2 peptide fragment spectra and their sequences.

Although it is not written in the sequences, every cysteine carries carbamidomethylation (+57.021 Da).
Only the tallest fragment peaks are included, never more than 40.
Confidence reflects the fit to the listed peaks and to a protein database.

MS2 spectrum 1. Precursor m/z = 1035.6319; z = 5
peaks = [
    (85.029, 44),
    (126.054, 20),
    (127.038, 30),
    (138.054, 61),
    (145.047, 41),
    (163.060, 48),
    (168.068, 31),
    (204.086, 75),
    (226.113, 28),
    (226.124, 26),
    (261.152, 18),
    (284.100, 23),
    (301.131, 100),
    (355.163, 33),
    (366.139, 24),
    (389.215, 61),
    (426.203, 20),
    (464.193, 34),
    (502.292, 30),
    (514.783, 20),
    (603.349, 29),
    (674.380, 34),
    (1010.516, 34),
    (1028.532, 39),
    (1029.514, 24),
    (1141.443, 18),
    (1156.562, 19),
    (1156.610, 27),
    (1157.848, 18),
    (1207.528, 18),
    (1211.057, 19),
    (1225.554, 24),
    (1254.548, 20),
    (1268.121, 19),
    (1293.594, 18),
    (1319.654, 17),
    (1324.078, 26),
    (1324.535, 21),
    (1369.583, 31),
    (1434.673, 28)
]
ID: YHYNCSLLDGTQLFTSHDYGAPQEATLGANK, glycosylated (about 1703 Da of glycan, composition uncertain)
Estimated confidence: highly likely, 90%
Annotation: 138.05 (oxonium HexNAc fragment), 168.07 (oxonium HexNAc-2H2O), 204.09 (oxonium HexNAc), 261.15 (y2), 301.13 (b2), 366.14 (oxonium HexHexNAc), 389.22 (y4), 464.19 (b3), 502.29 (y5), 603.35 (y6), 674.38 (y7), 1010.52 (y10-H2O), 1028.53 (y10), 1156.61 (y12), 1157.85 (Y0^3), 1211.06 (y23^2), 1225.55 (Y1^3), 1319.65 (y13), 1434.67 (y14)

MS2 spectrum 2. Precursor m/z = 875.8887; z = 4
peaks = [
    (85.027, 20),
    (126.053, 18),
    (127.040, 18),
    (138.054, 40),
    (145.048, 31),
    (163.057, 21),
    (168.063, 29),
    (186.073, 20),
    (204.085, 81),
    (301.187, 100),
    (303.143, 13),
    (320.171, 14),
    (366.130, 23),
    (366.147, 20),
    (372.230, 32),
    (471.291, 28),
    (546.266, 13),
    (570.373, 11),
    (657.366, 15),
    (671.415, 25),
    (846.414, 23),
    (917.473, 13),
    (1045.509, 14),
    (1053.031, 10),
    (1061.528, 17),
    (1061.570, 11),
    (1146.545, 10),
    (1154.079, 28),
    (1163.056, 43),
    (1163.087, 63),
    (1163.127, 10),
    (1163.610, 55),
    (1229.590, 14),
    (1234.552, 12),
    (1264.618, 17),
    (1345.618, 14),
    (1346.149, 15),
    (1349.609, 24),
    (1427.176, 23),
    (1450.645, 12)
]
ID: YRPENSVAN[Glycan:HexNAc2Hex6]DTGFTVVAPGK
Estimated confidence: highly likely, 90%
Annotation: 138.05 (oxonium HexNAc fragment), 168.06 (oxonium HexNAc-2H2O), 186.07 (oxonium HexNAc-H2O), 204.09 (oxonium HexNAc), 301.19 (y3), 303.14 (b2-NH3), 320.17 (b2), 471.29 (y5), 546.27 (b4), 671.42 (y7), 846.41 (b7), 1061.53 (Y0^2), 1264.62 (Y2^2)

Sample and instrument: The biological material was derived from Homo sapiens. Cleavage enzyme: trypsin. The mass spectrometer used for acquisition was TripleTOF 5600.